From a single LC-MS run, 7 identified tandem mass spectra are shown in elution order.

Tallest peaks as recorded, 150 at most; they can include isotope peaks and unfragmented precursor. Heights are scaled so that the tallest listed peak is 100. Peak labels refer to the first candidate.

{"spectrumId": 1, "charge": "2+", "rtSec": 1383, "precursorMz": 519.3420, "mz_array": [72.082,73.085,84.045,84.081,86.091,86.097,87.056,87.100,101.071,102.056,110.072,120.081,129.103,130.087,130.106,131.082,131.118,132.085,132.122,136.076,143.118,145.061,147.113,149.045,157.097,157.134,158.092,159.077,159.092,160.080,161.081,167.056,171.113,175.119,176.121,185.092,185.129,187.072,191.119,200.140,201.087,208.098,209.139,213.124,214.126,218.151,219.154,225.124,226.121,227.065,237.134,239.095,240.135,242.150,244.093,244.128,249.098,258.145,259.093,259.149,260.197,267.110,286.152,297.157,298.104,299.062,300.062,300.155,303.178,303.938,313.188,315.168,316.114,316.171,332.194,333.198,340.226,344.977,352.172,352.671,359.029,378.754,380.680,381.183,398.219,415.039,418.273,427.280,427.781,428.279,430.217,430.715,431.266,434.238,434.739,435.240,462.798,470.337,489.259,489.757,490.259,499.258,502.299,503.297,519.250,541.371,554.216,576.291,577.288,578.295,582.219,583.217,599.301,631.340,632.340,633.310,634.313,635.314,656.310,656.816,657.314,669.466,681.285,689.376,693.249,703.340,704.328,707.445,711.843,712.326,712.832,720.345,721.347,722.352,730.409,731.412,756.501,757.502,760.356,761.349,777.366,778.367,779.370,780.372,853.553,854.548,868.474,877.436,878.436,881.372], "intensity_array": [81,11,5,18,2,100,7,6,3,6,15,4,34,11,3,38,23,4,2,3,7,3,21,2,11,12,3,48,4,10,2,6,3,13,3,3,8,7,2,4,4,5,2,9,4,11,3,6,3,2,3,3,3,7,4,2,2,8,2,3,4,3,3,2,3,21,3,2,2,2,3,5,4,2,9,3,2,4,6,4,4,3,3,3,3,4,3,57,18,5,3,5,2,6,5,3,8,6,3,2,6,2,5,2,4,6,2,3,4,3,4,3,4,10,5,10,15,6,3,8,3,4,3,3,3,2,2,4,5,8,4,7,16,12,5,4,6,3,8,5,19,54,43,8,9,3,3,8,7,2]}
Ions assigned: 147.113 -> y1, 260.197 -> y2, 470.337 -> y4, 541.371 -> y5, 669.466 -> y6, 756.501 -> y7, 378.754 -> y7^2, 853.553 -> y8, 427.280 -> y8^2, 462.798 -> y9^2, 185.129 -> b2, 129.103 -> y1-H2O, 130.087 -> y1-NH3, 418.273 -> y8-H2O^2, 157.134 -> a2, 313.188 -> internal PSK, 84.081 -> imm. K-NH3, 86.097 -> imm. L/I, 87.100 -> imm. L/I+i, 130.106 -> y1-H2O+i, 427.781 -> y8^2+i, 428.279 -> y8^2+2i, 757.502 -> y7+i
Assignment: IAPSKAPILK, probability 0.90
Chemical formula: C49H88N12O12
Explained intensity: 28%
Backbone bonds with an ion: 8 of 9
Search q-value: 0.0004
Taxon: Mus musculus
Observed mass: 1036.669 Da
Apparently also in the isolation window: SAVGSGSWQR (2+, m/z 517.75): 159.077 -> b2, 175.119 -> y1, 258.145 -> b3, 303.178 -> y2, 315.168 -> b4, 489.259 -> y3, 576.291 -> y4, 633.310 -> y5, 720.345 -> y6, 777.366 -> y7

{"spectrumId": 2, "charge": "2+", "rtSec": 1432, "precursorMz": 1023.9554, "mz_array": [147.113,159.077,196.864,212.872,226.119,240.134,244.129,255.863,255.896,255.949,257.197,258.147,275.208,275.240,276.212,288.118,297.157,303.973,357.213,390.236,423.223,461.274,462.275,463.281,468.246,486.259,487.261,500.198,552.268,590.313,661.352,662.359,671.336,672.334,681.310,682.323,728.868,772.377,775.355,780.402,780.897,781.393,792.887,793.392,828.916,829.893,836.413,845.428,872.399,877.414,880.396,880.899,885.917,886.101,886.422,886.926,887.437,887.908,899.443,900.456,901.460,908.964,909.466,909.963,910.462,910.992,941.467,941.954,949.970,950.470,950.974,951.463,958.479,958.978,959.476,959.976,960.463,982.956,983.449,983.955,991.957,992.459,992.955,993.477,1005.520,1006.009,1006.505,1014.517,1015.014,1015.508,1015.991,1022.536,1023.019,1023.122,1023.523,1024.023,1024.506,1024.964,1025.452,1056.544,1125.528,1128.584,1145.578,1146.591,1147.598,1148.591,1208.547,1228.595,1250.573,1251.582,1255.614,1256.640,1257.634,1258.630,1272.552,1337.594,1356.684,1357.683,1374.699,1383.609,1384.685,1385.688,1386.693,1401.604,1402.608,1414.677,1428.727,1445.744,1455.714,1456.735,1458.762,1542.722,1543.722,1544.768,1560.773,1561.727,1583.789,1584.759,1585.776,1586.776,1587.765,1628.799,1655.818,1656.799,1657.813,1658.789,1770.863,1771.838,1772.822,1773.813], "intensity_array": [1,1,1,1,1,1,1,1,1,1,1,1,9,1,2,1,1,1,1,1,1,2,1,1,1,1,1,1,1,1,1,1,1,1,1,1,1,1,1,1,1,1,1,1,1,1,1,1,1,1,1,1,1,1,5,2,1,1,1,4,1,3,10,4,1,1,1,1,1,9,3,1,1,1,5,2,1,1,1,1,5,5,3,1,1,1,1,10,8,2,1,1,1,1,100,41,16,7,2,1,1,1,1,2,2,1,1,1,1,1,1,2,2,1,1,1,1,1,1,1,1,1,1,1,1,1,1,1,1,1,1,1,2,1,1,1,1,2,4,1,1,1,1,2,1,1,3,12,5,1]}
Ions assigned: 147.113 -> y1, 423.223 -> y3, 552.268 -> y4, 681.310 -> y5, 1125.528 -> y9, 1272.552 -> y10, 1401.604 -> y11, 880.396 -> y14^2, 159.077 -> b2, 288.118 -> b3, 775.355 -> b7, 258.147 -> y2-H2O, 1383.609 -> y11-H2O, 500.198 -> b5-H2O, 991.957 -> p-CH4SO^2, 880.899 -> y14^2+i, 992.459 -> p-CH4SO^2+i, 992.955 -> p-CH4SO^2+2i, 1402.608 -> y11+i
Assignment: SAETEKEM(+15.99)ANMKEEFEK, probability 0.85
Chemical formula: C84H135N21O34S2
Explained intensity: 7%
Backbone bonds with an ion: 9 of 16
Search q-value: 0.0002
Taxon: Mus musculus
Observed mass: 2045.896 Da

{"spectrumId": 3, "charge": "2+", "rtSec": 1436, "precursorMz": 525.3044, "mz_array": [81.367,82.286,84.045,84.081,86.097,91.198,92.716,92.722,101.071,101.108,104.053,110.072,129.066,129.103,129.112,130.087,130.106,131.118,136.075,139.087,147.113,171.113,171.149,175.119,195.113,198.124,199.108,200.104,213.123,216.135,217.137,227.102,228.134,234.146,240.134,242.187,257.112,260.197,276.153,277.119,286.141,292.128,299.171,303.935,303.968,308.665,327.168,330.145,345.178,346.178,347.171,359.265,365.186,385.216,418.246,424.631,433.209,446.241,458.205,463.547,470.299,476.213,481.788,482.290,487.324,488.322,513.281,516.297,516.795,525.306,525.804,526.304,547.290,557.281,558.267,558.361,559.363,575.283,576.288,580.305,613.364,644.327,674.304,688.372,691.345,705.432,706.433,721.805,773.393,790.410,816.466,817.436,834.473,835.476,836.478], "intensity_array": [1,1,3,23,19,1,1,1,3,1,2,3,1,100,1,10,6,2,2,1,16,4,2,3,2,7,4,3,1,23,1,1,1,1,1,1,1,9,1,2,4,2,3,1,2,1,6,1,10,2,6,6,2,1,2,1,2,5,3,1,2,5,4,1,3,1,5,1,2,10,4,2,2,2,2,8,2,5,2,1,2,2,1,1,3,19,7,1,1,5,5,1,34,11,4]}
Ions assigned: 147.113 -> y1, 260.197 -> y2, 359.265 -> y3, 487.324 -> y4, 558.361 -> y5, 705.432 -> y6, 834.473 -> y7, 481.788 -> y8^2, 216.135 -> b2, 345.178 -> b3, 691.345 -> b6, 790.410 -> b7, 129.103 -> y1-H2O, 130.087 -> y1-NH3, 242.187 -> y2-H2O, 470.299 -> y4-NH3, 816.466 -> y7-H2O, 198.124 -> b2-H2O, 199.108 -> b2-NH3, 327.168 -> b3-H2O, 516.297 -> p-H2O^2, 516.795 -> p-NH3^2, 525.306 -> p^2, 200.104 -> internal AQ, 228.134 -> internal QV, 277.119 -> internal EF, 299.171 -> internal AQV, 347.171 -> internal FAQ, 446.241 -> internal FAQV, 476.213 -> internal EFAQ, 84.045 -> imm. E-H2O, 84.081 -> imm. K-NH3, 86.097 -> imm. L/I, 101.071 -> imm. Q, 101.108 -> imm. K, 130.106 -> y1-H2O+i, 217.137 -> b2+i, 346.178 -> b3+i, 482.290 -> y8^2+i, 525.804 -> p^2+i, 526.304 -> p^2+2i, 559.363 -> y5+i, 706.433 -> y6+i, 835.476 -> y7+i, 836.478 -> y7+2i
Assignment: SKEFAQVIK, probability 0.99
Chemical formula: C48H80N12O14
Explained intensity: 82%
Backbone bonds with an ion: 8 of 8
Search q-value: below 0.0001
Taxon: Mus musculus
Observed mass: 1048.594 Da

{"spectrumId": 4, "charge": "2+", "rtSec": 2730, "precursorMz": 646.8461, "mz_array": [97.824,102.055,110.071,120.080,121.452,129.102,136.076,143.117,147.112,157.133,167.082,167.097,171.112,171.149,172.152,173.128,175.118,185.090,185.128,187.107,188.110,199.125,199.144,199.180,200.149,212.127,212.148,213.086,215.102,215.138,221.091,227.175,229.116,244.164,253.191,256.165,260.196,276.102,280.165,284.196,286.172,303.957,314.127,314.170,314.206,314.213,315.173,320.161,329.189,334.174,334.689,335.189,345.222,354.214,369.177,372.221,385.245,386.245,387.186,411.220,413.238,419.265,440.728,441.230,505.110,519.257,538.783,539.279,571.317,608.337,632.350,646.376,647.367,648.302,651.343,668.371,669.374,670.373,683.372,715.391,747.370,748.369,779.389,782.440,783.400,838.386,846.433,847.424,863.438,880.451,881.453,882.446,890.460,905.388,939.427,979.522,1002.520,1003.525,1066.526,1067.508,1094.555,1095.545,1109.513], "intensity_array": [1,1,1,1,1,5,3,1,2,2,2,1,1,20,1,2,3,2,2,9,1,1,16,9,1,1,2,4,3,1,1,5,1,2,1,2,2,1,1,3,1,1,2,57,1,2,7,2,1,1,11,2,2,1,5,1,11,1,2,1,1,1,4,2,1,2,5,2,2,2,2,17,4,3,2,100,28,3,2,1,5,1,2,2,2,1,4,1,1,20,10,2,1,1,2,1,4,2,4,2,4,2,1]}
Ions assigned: 175.118 -> y1, 345.222 -> y3, 571.317 -> y5, 668.371 -> y6, 334.689 -> y6^2, 783.400 -> y7, 880.451 -> y8, 440.728 -> y8^2, 979.522 -> y9, 1094.555 -> y10, 199.144 -> b2, 314.170 -> b3, 413.238 -> b4, 651.343 -> y6-NH3, 171.149 -> a2, 286.172 -> a3, 385.245 -> a4, 143.117 -> internal AV-CO, 171.112 -> internal AV, 185.090 -> internal PD-CO, 187.107 -> internal VD-CO, 213.086 -> internal PD, 215.102 -> internal VD, 411.220 -> internal VDVP, 102.055 -> imm. E, 172.152 -> a2+i, 188.110 -> internal VD-CO+i, 200.149 -> b2+i, 315.173 -> b3+i, 335.189 -> y6^2+i, 386.245 -> a4+i, 441.230 -> y8^2+i, 669.374 -> y6+i, 670.373 -> y6+2i, 881.453 -> y8+i
Assignment: VVDVPDPPEAVR, probability 0.99
Chemical formula: C57H93N15O19
Explained intensity: 68%
Backbone bonds with an ion: 8 of 11
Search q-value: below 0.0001
Taxon: Mus musculus
Observed mass: 1291.678 Da

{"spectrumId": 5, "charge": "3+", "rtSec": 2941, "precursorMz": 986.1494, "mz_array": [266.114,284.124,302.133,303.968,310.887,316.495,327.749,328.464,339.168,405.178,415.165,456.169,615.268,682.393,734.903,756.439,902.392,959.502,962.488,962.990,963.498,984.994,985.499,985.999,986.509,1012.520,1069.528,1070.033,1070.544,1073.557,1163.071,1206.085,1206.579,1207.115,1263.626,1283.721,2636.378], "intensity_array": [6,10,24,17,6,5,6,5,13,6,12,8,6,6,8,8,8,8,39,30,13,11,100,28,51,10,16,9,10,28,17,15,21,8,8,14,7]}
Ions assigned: 682.393 -> y5, 959.502 -> y7, 1283.721 -> y10, 734.903 -> y13^2, 962.488 -> y17^2, 1069.528 -> y19^2, 1206.085 -> y21^2, 302.133 -> b3, 284.124 -> b3-H2O, 415.165 -> b4-H2O, 456.169 -> internal PEND, 962.990 -> y17^2+i, 963.498 -> y17^2+2i, 1070.033 -> y19^2+i, 1070.544 -> y19^2+2i, 1206.579 -> y21^2+i
Assignment: ETAMLSWDVPENDGGAPVKNYHIEKR, probability 0.90
Chemical formula: C129H198N36O42S
Explained intensity: 41%
Backbone bonds with an ion: 8 of 25
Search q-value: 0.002
Taxon: Mus musculus
Observed mass: 2955.426 Da

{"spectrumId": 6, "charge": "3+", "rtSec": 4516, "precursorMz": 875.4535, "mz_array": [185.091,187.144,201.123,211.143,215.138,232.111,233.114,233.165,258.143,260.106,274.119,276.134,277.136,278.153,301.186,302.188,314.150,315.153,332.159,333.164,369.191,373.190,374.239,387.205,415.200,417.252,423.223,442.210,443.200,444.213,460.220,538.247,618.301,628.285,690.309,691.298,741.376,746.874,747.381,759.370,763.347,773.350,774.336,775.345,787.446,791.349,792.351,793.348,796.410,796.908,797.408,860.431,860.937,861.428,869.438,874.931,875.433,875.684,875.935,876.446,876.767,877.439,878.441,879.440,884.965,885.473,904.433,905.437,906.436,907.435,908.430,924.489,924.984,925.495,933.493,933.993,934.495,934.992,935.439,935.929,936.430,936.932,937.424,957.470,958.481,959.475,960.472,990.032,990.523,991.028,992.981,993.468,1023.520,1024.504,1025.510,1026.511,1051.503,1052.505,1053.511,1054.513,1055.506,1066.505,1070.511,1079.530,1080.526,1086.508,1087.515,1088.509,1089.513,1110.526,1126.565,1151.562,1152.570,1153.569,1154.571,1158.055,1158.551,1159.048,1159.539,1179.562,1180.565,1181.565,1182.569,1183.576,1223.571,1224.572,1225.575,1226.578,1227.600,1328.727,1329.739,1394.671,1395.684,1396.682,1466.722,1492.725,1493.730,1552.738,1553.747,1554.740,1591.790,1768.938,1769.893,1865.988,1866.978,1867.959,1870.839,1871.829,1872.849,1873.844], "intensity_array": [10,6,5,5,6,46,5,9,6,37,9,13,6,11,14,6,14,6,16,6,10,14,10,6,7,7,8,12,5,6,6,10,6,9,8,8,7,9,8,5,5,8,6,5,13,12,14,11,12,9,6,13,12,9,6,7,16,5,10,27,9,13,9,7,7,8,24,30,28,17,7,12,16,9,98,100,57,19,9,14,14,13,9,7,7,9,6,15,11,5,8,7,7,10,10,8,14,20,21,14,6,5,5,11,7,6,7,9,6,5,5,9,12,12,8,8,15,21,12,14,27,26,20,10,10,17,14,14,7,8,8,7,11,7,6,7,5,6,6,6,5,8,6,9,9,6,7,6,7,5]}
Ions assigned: 374.239 -> y3, 787.446 -> y6, 1328.727 -> y12, 1768.938 -> y16, 884.965 -> y16^2, 1865.988 -> y17, 933.493 -> y17^2, 990.032 -> y18^2, 260.106 -> b2, 373.190 -> b3, 460.220 -> b4, 258.143 -> y2-NH3, 924.489 -> y17-H2O^2, 924.984 -> y17-NH3^2, 442.210 -> b4-H2O, 628.285 -> b5-H2O, 741.376 -> b6-H2O, 1591.790 -> b15-H2O, 796.410 -> b15-H2O^2, 232.111 -> a2, 869.438 -> p-H2O^3, 369.191 -> internal LSW-H2O, 387.205 -> internal LSW, 423.223 -> internal PPLD, 538.247 -> internal PPLDD, 233.114 -> a2+i, 796.908 -> b15-H2O^2+i, 797.408 -> b15-H2O^2+2i, 885.473 -> y16^2+i, 933.993 -> y17^2+i, 934.495 -> y17^2+2i, 934.992 -> y17^2+3i, 1329.739 -> y12+i, 1866.978 -> y17+i
Assignment: C(+57.02)VLSWLPPLDDGGAKIDHYIVQK, probability 0.90
Chemical formula: C120H186N30O34S
Explained intensity: 34%
Backbone bonds with an ion: 9 of 22
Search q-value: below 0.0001
Taxon: Mus musculus
Observed mass: 2623.339 Da

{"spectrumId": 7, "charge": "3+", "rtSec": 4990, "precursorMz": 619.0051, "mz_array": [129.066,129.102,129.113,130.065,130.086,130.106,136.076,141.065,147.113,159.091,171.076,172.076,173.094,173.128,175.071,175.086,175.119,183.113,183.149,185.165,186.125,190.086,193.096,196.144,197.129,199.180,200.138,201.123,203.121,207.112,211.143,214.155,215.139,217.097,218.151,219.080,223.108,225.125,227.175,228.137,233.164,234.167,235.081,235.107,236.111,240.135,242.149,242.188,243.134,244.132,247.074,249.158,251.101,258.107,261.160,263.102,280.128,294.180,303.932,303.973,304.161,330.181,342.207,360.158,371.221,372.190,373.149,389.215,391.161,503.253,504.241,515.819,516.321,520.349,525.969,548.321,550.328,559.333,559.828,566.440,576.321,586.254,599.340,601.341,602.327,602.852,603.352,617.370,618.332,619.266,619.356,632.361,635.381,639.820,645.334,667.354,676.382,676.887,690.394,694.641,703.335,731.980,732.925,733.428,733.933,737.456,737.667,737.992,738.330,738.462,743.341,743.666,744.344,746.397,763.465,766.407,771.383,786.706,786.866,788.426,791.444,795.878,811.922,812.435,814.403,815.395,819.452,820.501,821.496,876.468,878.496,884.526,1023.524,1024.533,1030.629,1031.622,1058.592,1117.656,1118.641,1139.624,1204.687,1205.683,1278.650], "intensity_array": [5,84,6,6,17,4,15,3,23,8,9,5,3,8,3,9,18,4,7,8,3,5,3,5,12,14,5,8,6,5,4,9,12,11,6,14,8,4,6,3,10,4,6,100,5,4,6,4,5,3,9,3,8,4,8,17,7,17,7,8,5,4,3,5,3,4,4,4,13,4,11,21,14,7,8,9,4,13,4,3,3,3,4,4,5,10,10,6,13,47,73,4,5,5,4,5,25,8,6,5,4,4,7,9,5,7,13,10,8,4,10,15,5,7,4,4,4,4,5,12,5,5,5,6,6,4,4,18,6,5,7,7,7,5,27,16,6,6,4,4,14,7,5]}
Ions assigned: 147.113 -> y1, 294.180 -> y2, 520.349 -> y4, 635.381 -> y5, 763.465 -> y6, 820.501 -> y7, 1030.629 -> y9, 515.819 -> y9^2, 1117.656 -> y10, 559.333 -> y10^2, 1204.687 -> y11, 602.852 -> y11^2, 676.382 -> y12^2, 732.925 -> y13^2, 263.102 -> b2, 391.161 -> b3, 504.241 -> b4, 129.102 -> y1-H2O, 130.086 -> y1-NH3, 617.370 -> y5-H2O, 550.328 -> y10-H2O^2, 373.149 -> b3-H2O, 235.107 -> a2, 389.215 -> internal FQL, 236.111 -> a2+i, 516.321 -> y9^2+i, 603.352 -> y11^2+i, 676.887 -> y12^2+i, 733.428 -> y13^2+i, 733.933 -> y13^2+2i, 1205.683 -> y11+i
Assignment: DFQLFSSPLGKDLLFK, probability 0.99
Chemical formula: C89H135N19O24
Explained intensity: 39%
Backbone bonds with an ion: 12 of 15
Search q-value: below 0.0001
Taxon: Mus musculus
Observed mass: 1853.993 Da

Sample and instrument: The sample under study is from Mus musculus. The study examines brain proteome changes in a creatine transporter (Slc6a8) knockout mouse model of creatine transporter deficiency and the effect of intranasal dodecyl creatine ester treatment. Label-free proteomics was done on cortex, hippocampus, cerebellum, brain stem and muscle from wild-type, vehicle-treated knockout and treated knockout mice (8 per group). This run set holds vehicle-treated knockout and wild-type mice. The enzyme used for digestion was trypsin. Data were collected with HCD fragmentation on Q Exactive HF.